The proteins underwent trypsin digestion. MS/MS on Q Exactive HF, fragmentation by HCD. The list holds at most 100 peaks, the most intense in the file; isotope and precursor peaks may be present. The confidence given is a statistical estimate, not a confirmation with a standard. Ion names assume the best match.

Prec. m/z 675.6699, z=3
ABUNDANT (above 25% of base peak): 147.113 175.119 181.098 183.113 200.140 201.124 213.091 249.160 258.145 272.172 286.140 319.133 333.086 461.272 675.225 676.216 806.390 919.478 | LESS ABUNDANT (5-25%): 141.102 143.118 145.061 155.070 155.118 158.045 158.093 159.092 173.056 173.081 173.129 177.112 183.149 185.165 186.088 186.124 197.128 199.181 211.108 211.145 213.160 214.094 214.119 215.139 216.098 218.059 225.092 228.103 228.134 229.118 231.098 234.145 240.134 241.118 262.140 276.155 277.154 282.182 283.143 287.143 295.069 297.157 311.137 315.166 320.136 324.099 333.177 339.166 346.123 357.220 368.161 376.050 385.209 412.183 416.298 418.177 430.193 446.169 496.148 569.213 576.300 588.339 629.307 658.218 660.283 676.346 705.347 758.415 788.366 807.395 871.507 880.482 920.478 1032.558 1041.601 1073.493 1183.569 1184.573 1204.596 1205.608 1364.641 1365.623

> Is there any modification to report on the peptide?
Yes, it is modified: deamidation on N1 and carbamidomethylation on C7.

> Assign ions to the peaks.
145.061 → a2
147.113 → y1
173.056 → b2
258.145 → a3
276.155 → y2
286.140 → b3
287.143 → b3 iso1
297.157 → internal GKE-18
315.166 → internal GKE
333.086 → internal C(+57.02)GD
346.123 → internal TED
385.209 → b4
430.193 → internal EDGK
446.169 → internal C(+57.02)GDI
461.272 → y4
496.148 → internal YC(+57.02)GD
576.300 → y5
705.347 → y6
806.390 → y7
807.395 → y7 iso1
919.478 → y8
920.478 → y8 iso1
1032.558 → y9
1364.641 → y12

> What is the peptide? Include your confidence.
N(+0.98)GLVLYC(+57.02)GDIITEDGKEK (confidence 98%)

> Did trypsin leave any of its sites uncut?
Yes, 1; the enzyme did not cut after K16.

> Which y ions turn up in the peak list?
y1, y2, y4, y5, y6, y7, y8, y9 and y12.

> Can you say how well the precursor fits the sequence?
From the calculated m/z, 675.6664, an error of +5.3 ppm follows.

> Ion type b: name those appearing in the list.
b2, b3 and b4.